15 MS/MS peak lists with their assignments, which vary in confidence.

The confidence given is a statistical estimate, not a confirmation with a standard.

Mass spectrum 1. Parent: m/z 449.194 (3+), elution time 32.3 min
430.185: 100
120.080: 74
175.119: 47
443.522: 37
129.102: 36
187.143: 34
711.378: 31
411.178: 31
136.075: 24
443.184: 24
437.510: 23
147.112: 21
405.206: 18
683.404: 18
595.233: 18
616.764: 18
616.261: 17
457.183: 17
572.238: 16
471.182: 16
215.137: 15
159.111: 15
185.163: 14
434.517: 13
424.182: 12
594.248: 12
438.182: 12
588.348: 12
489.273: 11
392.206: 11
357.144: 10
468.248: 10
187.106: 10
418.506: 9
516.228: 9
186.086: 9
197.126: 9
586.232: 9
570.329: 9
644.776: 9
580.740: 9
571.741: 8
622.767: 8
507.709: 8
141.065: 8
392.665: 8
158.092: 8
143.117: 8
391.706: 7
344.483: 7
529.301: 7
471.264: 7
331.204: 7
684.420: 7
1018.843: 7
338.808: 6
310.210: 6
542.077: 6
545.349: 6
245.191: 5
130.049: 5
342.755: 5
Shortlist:
- GGAEQFIAETER plus a calcium ion in place of two protons (+37.947 Da), site not determined, very likely, 90%
Assigned peaks:
120.08  immonium F
158.09  a3
175.12  y1
186.09  b3
405.21  y3
411.18  y10^3+
430.19  y11^3+
443.18  b5
443.52  prec-17^3+
507.71  y8-17^2+
516.23  y8^2+
571.74  y9-18^2+
572.24  b6-18
580.74  y9^2+
616.26  y10^2+
616.76  y10^2+ M+1
644.78  y11^2+

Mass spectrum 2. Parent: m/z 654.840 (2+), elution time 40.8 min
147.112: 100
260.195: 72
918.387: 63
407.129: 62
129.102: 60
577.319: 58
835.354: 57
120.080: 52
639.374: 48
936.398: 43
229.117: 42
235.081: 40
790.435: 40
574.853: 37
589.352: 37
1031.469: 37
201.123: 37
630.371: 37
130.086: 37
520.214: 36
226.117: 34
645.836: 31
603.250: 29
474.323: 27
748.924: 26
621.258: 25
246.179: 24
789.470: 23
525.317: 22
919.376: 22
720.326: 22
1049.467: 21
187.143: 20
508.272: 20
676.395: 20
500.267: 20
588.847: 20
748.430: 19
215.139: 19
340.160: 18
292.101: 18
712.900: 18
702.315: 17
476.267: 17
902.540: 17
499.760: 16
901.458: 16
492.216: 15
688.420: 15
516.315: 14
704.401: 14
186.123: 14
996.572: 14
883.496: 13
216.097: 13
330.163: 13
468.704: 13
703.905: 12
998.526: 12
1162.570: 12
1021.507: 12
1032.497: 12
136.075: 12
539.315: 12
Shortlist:
- HN(-nh3)GDLTVDTIIK, likely, 75%
Assigned peaks:
129.10  y1-18
130.09  y1-17
147.11  y1
187.14  int LT-28
201.12  int TV
215.14  int LT
229.12  int DL
235.08  b2
260.20  y2
292.10  b3
330.16  int DLT
407.13  b4
468.70  b9^2+
474.32  y4
492.22  a5
520.21  b5
589.35  y5
603.25  b6-18
621.26  b6
645.84  prec-18^2+
688.42  y6
702.32  b7-18
720.33  b7
789.47  y7
835.35  b8
902.54  y8
918.39  b9-18
919.38  b9-17
936.40  b9
1031.47  b10-18
1162.57  b11

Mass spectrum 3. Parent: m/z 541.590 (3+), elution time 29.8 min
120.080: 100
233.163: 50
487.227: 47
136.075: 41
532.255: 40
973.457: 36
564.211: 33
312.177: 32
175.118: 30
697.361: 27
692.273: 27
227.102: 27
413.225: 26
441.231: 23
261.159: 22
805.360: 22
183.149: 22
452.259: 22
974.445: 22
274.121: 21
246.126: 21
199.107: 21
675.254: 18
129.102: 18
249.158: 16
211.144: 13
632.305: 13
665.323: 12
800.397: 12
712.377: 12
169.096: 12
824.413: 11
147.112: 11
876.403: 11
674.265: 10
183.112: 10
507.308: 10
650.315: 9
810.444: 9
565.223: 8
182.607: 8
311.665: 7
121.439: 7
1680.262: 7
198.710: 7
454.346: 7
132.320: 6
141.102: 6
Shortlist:
- FLGSSGTPAIQC(triox)THR, very likely, 90%
Cleavages seen: 9 of 14
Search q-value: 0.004
Assigned peaks:
120.08  immonium F
141.10  int PA-28
169.10  int PA
175.12  y1
199.11  int TP
233.16  a2
261.16  b2
312.18  y2
413.23  y3
487.23  y8^2+
564.21  y4
632.31  b7-18
650.32  b7
674.27  y5-18
675.25  y5-17
692.27  y5
800.40  b9-18
805.36  y6
876.40  y7
973.46  y8

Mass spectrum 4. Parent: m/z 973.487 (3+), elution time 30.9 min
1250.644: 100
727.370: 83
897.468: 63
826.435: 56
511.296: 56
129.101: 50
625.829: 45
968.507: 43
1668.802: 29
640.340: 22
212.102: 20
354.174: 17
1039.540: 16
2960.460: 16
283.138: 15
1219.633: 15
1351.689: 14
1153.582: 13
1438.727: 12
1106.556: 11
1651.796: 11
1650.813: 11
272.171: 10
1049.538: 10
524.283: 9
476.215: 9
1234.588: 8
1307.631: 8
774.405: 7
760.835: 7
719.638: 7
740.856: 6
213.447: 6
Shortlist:
- GLKPSYQSSTGISSSSTPNAAAVSEPAAPR, near certain, 99%
Cleavages seen: 16 of 29
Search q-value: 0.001
Assigned peaks:
212.10  int PN
272.17  y2
283.14  int PNA
354.17  int PNAA
476.22  int PSYQ
511.30  y5
524.28  int PNAAAV
625.83  y13^2+
640.34  y6
727.37  y7
740.86  b15^2+
774.41  b7
826.44  y8
897.47  y9
968.51  y10
1039.54  y11
1049.54  b10
1106.56  b11
1153.58  y12
1219.63  b12
1250.64  y13
1351.69  y14
1438.73  y15
1650.81  b17-18
1651.80  b17-17
1668.80  b17

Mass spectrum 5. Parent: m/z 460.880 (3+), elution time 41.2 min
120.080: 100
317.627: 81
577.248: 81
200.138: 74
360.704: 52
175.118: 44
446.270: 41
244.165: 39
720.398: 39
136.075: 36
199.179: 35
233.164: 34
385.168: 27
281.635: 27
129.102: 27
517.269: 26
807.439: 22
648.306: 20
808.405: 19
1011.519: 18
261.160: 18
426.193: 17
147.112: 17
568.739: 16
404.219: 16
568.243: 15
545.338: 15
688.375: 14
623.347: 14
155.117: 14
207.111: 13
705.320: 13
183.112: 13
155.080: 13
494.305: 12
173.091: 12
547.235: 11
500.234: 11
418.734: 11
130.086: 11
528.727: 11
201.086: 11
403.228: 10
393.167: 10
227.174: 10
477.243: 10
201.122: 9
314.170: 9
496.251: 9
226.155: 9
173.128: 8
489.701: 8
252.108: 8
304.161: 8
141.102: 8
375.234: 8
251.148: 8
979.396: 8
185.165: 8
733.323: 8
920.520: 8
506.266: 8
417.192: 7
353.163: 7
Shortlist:
- NIPGVDVMNVER, carrying a calcium ion in place of two protons (+37.947 Da) at an undetermined site, very likely, 90%
Assigned peaks:
175.12  y1
200.14  a2
304.16  y2
385.17  y10^3+
403.23  y3
500.23  y4-17
517.27  y4
528.73  y9^2+
568.24  y10-18^2+
568.74  y10-17^2+
577.25  y10^2+
648.31  y5
705.32  a7
733.32  b7

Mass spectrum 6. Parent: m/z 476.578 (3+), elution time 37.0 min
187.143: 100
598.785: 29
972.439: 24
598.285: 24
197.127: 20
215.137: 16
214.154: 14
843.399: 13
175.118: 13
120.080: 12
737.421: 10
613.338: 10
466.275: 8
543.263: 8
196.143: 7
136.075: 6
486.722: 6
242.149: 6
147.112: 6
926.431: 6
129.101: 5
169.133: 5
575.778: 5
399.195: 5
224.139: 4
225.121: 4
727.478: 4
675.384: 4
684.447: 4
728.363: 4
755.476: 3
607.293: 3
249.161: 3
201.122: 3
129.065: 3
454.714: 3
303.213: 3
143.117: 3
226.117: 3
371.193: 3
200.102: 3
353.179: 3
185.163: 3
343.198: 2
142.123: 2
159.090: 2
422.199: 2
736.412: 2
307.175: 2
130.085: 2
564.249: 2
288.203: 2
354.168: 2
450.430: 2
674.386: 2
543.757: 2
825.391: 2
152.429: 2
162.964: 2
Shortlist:
- TIQIES(fo)DFYKR, very likely, 90%
Cleavages seen: 9 of 10
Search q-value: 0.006
Assigned peaks:
120.08  immonium F
136.08  immonium Y
175.12  y1
187.14  a2
197.13  b2-18
214.15  int IQ-28
215.14  b2
242.15  int IQ
303.21  y2
307.18  y4^2+
343.20  b3
353.18  int QIE-18
371.19  int QIE
422.20  y6^2+
466.28  y3
486.72  y7^2+
543.26  y8^2+
598.29  y9-18^2+
598.79  y9-17^2+
607.29  y9^2+
613.34  y4
728.36  y5
825.39  y6-18
843.40  y6
972.44  y7

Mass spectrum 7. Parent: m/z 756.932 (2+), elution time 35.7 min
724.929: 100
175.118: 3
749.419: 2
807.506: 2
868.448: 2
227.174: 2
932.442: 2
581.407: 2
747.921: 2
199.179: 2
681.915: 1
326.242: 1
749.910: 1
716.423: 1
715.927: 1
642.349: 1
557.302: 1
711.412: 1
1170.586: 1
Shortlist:
- LLVVRPEM(ox)PSSLR, likely, 70%
- LLVVRPEMP(ox)SSLR, long shot, 15%
Localization is not certain.
Assigned peaks for the leading candidate:
175.12  y1
199.18  a2
227.17  b2
326.24  b3
581.41  b5
642.35  y6-64
724.93  prec-64^2+
747.92  prec-18^2+
807.51  b7
868.45  y8-64
932.44  y8
1170.59  y10-17

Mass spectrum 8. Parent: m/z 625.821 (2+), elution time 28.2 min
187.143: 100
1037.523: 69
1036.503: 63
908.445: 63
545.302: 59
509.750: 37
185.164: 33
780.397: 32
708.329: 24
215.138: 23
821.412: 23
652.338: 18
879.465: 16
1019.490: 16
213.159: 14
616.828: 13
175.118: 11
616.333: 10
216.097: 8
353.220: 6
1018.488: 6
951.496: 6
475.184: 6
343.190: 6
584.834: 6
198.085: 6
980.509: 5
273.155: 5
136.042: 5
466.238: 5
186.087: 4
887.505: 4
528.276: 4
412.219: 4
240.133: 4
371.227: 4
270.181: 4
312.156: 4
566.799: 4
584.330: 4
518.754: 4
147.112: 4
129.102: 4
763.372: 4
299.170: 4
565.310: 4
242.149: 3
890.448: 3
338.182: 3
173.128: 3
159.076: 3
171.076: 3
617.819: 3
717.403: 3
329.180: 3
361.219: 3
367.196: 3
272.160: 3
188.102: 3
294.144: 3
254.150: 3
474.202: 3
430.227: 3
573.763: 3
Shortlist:
- TIQSLM(diox)PSSVR, very likely, 90%
Cleavages seen: 7 of 10
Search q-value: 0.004
Assigned peaks:
175.12  y1
187.14  a2
188.10  int QS-28
198.09  int QS-18
215.14  b2
216.10  int QS
242.15  int IQ
273.16  y5^2+
329.18  int IQS
361.22  y3
412.22  b4-18
430.23  b4
509.75  y9-18^2+
518.75  y9^2+
528.28  y5-17
545.30  y5
708.33  y6
821.41  y7
908.45  y8
1018.49  y9-18
1036.50  y9

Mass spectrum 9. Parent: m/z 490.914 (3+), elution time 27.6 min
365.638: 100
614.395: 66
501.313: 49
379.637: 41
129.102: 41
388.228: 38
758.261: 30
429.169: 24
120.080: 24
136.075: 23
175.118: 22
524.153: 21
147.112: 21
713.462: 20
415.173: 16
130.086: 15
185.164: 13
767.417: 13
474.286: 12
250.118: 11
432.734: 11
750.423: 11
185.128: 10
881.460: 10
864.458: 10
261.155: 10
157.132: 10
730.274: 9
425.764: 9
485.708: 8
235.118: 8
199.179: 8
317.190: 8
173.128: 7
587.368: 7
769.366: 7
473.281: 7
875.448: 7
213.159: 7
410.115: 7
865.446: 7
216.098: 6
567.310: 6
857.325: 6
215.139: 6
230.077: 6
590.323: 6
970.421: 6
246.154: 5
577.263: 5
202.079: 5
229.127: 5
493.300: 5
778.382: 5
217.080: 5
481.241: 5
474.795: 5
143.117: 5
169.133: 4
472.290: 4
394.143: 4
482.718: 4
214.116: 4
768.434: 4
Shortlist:
- C(pyrocam)EHNPHVLIAAAR, likely, 70%
Assigned peaks:
157.13  int IA-28
175.12  y1
185.13  int IA
185.16  int VL-28
213.16  int VL
214.12  int AAA
229.13  y2-17
235.12  int PH
246.15  y2
317.19  y3
379.64  b6^2+
388.23  y4
410.12  b3
425.76  y8^2+
429.17  b7^2+
474.29  y9^2+
485.71  b8^2+
501.31  y5
524.15  b4
614.40  y6
713.46  y7
758.26  b6
857.33  b7
970.42  b8

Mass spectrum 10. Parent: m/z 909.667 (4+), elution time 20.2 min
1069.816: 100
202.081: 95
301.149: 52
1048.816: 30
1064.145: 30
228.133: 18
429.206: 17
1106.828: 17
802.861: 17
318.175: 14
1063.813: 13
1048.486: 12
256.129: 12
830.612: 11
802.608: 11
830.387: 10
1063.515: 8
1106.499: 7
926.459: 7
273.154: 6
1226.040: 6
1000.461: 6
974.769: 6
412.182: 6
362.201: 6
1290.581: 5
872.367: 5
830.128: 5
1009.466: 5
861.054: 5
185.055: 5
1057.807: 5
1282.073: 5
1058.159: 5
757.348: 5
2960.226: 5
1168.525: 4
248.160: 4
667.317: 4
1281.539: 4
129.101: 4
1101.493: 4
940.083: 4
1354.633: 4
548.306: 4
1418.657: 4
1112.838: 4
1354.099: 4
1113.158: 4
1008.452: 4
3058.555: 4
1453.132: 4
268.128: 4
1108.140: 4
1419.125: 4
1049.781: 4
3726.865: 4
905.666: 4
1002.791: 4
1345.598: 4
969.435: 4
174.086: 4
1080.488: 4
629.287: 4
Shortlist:
- SNVQPSTSQQQDSAYTKEEM(diox)TTVHNTYSVNTK, long shot, 35%
Assigned peaks:
129.10  y1-18
174.09  a2
185.06  b2-17
202.08  b2
228.13  int VQ
248.16  y2
273.15  a3
301.15  b3
362.20  y3
412.18  b4-17
429.21  b4
548.31  y5
629.29  int PSTSQQ
926.46  y8
974.77  y25^3+
1008.45  y26^3+
1063.52  y9
1069.82  y28^3+
1080.49  y18-18^2+
1168.53  y20^2+
1226.04  y21^2+
1281.54  y22-17^2+
1345.60  y23-17^2+
1354.10  y23^2+
1453.13  y25-17^2+

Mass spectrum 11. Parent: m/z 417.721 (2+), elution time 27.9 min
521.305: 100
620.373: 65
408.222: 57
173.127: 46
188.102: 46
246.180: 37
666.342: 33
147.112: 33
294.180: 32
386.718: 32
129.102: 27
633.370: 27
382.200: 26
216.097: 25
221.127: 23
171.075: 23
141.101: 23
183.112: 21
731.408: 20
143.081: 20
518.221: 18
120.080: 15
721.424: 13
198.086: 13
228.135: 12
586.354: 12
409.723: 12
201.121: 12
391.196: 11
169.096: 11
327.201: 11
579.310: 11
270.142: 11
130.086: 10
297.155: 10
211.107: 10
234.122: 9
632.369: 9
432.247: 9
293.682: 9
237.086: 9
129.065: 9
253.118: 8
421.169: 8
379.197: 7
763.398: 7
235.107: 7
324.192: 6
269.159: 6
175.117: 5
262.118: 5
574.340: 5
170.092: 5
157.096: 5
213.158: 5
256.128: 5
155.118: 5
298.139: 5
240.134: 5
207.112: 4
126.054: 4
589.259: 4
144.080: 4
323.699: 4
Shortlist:
- APSFADVK, near certain, 99%
Cleavages seen: 6 of 7
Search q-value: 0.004
Specificity: one end was not made by the enzyme
Assigned peaks:
120.08  immonium F
129.10  y1-18
130.09  y1-17
141.10  a2
147.11  y1
169.10  b2
228.14  a3
246.18  y2
256.13  b3
382.20  y7^2+
421.17  int SFAD
432.25  y4
518.22  int PSFAD
579.31  y5
589.26  b6
666.34  y6
763.40  y7

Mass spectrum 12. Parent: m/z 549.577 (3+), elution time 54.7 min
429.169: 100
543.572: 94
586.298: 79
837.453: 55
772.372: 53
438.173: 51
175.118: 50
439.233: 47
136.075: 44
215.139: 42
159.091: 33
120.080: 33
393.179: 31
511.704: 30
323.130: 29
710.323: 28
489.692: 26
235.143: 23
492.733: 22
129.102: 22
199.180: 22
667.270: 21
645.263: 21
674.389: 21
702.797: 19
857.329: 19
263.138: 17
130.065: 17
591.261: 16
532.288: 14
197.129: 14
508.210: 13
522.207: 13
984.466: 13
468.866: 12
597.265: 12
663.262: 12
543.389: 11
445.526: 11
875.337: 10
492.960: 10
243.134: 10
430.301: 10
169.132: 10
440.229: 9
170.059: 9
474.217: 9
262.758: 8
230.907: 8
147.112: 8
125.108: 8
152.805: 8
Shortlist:
- ELAPVDPDWFYTR, carrying a calcium ion in place of two protons (+37.947 Da) at an undetermined site, very likely, 90%
Assigned peaks:
120.08  immonium F
136.08  immonium Y
159.09  immonium W
169.13  int PV-28
175.12  y1
197.13  int PV
215.14  a2
243.13  b2
439.23  y3
468.87  y11^3+
492.73  y7^2+
543.57  prec-18^3+
586.30  y4
645.26  b6-18
663.26  b6
667.27  y10^2+
702.80  y11^2+
772.37  y5
857.33  b8-18
875.34  b8
984.47  y7

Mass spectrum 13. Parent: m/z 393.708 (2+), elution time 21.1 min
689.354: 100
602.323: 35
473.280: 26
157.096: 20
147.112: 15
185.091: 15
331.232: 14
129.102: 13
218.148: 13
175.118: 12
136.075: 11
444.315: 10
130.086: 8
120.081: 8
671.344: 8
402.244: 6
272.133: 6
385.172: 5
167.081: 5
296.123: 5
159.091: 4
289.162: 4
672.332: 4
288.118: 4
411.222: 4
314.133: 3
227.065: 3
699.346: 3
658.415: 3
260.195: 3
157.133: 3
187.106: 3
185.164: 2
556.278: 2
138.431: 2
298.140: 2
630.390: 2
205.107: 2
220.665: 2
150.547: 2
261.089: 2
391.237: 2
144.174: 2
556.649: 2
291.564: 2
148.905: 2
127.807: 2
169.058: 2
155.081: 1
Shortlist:
- PSEAINR, near certain, 99%
Cleavages seen: 6 of 6
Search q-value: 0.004
Specificity: one end was not made by the enzyme
Assigned peaks:
157.10  a2
167.08  b2-18
175.12  y1
185.09  b2
272.13  y2-17
288.12  int SEA
289.16  y2
296.12  b3-18
314.13  b3
385.17  b4
402.24  y3
473.28  y4
602.32  y5
671.34  y6-18
672.33  y6-17
689.35  y6

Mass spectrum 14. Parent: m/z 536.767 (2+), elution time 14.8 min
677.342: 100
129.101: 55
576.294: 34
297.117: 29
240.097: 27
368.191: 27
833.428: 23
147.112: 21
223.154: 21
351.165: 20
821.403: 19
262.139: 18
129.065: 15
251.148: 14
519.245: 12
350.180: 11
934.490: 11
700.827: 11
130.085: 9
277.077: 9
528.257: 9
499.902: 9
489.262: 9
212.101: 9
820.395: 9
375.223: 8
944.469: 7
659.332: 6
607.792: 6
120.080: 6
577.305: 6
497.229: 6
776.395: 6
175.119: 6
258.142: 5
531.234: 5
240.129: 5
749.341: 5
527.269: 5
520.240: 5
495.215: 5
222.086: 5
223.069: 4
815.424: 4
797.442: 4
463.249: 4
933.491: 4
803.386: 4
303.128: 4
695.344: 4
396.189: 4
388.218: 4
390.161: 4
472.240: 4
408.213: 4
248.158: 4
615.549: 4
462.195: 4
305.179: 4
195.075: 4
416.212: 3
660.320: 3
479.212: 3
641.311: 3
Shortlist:
- (pyro)-EQGVTSNLDK, likely, 75%
Assigned peaks:
129.10  y1-18
130.09  y1-17
147.11  y1
212.10  a2
222.09  b2-18
223.07  b2-17
240.10  b2
258.14  int GVT
262.14  y2
297.12  b3
303.13  int TSN
368.19  a4
375.22  y3
396.19  b4
408.21  y8-18^2+
416.21  int TSNL
472.24  y4-17
489.26  y4
497.23  b5
528.26  prec-17^2+
576.29  y5
659.33  y6-18
660.32  y6-17
677.34  y6
776.40  y7
815.42  y8-18
833.43  y8
944.47  y9-17

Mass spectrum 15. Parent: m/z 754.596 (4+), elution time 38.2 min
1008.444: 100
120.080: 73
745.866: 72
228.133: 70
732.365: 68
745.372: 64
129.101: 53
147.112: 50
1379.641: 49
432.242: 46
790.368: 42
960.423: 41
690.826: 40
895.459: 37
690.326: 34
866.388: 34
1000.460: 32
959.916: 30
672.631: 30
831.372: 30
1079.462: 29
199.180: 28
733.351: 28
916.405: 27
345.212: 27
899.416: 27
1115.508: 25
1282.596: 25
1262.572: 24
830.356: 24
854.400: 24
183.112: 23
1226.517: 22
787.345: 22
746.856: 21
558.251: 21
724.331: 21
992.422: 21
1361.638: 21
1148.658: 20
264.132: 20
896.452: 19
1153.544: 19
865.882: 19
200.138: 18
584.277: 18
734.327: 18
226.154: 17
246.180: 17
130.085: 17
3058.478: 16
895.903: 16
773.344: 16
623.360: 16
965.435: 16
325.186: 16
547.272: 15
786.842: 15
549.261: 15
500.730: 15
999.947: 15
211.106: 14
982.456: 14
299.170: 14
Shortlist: not identified

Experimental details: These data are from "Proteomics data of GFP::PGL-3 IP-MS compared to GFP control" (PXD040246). The origin of the sample is Caenorhabditis elegans. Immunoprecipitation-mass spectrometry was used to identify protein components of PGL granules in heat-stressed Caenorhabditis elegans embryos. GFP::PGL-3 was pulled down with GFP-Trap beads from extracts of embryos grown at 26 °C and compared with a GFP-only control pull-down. Enzymatic digestion was performed using trypsin. Which instrument and fragmentation? Orbitrap Exploris 480 and HCD.